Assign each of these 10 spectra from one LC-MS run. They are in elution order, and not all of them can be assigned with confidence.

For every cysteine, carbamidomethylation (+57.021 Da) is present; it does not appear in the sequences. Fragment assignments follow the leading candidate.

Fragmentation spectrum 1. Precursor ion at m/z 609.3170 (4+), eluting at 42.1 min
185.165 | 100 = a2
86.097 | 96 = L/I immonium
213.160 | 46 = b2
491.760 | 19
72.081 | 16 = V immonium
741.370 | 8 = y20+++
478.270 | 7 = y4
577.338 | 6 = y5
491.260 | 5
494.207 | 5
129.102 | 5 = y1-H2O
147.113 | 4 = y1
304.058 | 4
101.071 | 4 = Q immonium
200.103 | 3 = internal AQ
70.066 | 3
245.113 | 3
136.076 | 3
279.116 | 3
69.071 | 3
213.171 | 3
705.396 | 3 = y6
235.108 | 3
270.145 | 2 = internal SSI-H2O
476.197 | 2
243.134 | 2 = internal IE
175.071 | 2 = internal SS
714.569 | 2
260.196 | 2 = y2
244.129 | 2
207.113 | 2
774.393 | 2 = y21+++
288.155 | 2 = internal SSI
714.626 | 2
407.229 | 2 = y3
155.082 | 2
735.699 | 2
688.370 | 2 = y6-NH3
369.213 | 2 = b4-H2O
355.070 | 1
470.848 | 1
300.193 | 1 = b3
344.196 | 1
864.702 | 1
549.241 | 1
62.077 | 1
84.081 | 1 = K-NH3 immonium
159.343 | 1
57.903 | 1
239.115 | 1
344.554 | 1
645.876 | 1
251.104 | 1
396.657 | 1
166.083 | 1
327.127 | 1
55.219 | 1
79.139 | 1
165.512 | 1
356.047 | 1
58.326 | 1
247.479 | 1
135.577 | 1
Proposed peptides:
- IVSSIEQKEESKGNEAQVAM(ox)IK 0.90
Backbone bonds with an ion: 9 of 21

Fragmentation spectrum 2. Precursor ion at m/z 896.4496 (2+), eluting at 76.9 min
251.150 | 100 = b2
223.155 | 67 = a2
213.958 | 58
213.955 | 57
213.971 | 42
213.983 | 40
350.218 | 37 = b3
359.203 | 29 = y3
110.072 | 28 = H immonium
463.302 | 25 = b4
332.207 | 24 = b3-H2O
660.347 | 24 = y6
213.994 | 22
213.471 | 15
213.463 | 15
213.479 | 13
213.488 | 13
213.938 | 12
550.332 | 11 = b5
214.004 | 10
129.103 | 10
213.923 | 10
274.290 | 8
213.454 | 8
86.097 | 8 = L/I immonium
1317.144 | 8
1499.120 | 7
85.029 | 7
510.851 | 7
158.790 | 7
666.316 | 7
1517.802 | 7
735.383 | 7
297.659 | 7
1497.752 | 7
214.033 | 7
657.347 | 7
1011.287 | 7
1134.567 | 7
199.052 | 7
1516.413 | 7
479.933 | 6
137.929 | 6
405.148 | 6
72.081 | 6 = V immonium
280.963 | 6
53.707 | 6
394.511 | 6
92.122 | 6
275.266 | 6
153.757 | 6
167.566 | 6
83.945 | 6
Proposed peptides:
- HIVLSGGSSMYPGFPSR 0.90
Backbone bonds with an ion: 6 of 16

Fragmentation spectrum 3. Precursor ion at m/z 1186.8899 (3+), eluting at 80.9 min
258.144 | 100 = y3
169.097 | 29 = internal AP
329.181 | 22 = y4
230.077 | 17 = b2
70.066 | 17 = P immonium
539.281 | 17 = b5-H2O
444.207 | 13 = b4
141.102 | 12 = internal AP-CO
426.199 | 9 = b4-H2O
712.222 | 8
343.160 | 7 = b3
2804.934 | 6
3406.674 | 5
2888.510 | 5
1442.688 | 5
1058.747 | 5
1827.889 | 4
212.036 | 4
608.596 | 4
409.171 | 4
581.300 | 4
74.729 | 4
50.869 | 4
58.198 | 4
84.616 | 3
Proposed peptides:
- DNLTLWTSDMNEPEKEEKPEETKQEEVAPAA 0.60

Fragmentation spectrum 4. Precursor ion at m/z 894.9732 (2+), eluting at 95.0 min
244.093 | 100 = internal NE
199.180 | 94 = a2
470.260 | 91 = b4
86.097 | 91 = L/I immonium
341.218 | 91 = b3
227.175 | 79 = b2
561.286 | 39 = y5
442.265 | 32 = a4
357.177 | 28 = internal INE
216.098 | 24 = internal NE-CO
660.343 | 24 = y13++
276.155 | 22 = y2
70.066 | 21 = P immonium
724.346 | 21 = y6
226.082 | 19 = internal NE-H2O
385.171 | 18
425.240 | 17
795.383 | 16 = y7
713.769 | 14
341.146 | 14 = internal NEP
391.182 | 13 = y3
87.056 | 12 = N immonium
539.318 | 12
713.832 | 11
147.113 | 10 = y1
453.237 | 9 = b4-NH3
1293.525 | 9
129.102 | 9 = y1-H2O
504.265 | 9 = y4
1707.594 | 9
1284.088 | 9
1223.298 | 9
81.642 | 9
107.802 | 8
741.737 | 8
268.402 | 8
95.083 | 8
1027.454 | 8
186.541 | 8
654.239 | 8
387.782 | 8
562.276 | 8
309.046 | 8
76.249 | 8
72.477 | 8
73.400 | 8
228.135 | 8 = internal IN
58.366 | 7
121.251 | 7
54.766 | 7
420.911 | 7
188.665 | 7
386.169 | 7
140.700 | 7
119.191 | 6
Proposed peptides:
- IINEPTAAAIAYGLDEK 0.99
Backbone bonds with an ion: 10 of 16

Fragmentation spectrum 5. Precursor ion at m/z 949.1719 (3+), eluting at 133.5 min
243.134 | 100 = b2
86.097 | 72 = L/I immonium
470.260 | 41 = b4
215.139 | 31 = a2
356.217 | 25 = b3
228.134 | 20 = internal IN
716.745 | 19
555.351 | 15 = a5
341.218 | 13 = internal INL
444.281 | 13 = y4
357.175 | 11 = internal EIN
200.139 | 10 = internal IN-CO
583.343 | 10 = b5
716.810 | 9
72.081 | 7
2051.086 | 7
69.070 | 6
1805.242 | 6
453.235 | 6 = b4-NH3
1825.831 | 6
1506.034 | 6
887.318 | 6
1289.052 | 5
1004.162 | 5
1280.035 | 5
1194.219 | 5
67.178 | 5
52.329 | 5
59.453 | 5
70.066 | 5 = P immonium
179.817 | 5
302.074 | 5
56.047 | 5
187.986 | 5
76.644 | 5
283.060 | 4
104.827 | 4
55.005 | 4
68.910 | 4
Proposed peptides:
- IEINLSELEPHINGPFTPDLATPLSK 0.60

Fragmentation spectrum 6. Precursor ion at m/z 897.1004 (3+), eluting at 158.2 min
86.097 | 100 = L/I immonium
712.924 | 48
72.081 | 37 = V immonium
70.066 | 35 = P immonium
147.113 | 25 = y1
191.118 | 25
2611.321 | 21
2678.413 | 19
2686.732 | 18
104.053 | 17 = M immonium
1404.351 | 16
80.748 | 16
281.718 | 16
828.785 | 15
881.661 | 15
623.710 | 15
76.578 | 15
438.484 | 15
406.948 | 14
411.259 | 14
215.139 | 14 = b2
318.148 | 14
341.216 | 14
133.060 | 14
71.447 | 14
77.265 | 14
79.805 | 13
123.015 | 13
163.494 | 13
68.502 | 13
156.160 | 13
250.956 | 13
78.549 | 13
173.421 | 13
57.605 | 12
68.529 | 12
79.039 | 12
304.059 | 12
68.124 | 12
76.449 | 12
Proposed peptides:
- ITSMFGYDMVLPMNTGAEAVETAIK 0.60

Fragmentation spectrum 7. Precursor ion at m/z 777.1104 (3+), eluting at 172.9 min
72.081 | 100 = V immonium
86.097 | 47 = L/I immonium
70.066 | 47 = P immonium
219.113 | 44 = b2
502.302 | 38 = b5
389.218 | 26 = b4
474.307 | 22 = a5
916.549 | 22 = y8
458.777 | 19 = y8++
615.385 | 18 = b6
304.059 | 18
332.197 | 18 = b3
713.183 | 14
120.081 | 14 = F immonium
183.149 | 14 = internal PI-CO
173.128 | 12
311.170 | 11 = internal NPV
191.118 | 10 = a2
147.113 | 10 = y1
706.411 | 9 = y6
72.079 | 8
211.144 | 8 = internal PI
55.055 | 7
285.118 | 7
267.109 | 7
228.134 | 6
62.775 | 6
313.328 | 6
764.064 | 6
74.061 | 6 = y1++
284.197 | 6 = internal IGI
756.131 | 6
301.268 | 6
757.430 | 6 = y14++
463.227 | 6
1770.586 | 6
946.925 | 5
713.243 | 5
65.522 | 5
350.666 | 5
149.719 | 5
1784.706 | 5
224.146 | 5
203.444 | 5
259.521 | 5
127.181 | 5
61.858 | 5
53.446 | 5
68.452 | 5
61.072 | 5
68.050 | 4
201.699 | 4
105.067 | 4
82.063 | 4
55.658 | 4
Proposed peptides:
- AFIGIISNPVNSTVPIFAEVLK 0.90
Backbone bonds with an ion: 9 of 21

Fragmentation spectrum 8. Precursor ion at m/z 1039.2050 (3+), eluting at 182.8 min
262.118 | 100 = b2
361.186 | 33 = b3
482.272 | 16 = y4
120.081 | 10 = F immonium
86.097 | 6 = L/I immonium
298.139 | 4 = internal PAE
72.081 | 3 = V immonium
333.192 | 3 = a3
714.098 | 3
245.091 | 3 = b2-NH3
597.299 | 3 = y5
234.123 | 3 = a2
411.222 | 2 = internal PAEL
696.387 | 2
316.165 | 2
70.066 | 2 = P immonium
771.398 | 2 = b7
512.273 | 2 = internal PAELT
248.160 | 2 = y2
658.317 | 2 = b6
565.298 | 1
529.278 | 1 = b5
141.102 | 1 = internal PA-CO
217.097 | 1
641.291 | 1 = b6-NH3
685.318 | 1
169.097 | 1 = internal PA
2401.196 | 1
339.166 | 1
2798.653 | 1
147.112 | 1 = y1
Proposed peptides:
- FNVPAELTALINDTTGTLIASNYVDPHTK 0.90
Backbone bonds with an ion: 9 of 28

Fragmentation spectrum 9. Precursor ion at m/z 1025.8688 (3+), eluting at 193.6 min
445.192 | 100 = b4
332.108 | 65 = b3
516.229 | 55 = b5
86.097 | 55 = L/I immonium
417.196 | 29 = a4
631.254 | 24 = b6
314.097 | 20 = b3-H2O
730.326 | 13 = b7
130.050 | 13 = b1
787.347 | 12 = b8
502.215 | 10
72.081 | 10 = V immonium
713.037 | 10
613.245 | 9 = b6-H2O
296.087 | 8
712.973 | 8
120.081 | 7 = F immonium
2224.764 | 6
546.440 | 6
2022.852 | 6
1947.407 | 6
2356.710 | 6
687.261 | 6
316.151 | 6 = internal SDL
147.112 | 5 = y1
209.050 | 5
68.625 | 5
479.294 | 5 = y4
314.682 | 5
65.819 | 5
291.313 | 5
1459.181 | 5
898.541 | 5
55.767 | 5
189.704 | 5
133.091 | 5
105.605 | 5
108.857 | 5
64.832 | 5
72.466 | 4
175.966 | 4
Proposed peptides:
- (ac)-SSDLADVGLIGLAVMGQNLILNMNDKGFK 0.90
Backbone bonds with an ion: 9 of 28

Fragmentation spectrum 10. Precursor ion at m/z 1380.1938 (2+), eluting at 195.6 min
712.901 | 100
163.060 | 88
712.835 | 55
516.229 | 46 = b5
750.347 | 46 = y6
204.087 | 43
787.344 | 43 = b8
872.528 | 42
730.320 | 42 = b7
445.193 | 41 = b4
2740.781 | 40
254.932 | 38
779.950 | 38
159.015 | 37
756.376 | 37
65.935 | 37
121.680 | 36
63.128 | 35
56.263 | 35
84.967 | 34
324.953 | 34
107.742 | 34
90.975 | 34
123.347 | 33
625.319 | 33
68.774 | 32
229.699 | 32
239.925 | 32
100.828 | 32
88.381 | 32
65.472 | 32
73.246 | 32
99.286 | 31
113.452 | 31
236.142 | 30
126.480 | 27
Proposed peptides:
- (ac)-SSDLADVGLIGLAVMGQNLILNM(ox)NDK 0.60

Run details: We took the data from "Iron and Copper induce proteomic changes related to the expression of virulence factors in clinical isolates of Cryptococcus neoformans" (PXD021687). Organism(s): Cryptococcus neoformans VNI. The digestion used trypsin. Instrument | Q Exactive HF.